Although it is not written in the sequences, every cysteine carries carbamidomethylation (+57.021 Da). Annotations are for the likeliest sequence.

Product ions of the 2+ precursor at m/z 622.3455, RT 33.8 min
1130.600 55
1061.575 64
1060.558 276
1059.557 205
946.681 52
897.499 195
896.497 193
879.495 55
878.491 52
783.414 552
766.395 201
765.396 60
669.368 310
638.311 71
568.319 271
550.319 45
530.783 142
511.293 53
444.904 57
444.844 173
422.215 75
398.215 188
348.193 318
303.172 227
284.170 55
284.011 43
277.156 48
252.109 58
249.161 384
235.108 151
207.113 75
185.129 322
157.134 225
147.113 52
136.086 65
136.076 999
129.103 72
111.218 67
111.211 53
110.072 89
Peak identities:
ion	m/z
Imm-Y	136.08
y8	783.41
int(YL-CO)	249.16
b2	185.13
b3	348.19
y7	669.37
y6	568.32
a2	157.13
y10	1059.56
y8-NH3	766.40
y9 iso1	897.50
y9	896.50
y4	398.22
int(AY)	235.11
Imm-H	110.07
int(AY-CO)	207.11
y1-H2O	129.10
y8-H2O	765.40
int(GGH)	252.11
y11	1130.60
y9-H2O iso1	879.50
y2	284.17
y5	511.29
y9-H2O	878.49
y1	147.11
int(YL)	277.16
Proposed peptide: IAYLNTGIGGHK
Match confidence: 99%
Mods: none
Elemental formula: C56H90N16O16
Backbone bonds with an ion: 10 of 11
Protein's organism: Homo sapiens

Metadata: The biological source of the sample is Homo sapiens. Fragmentation | HCD.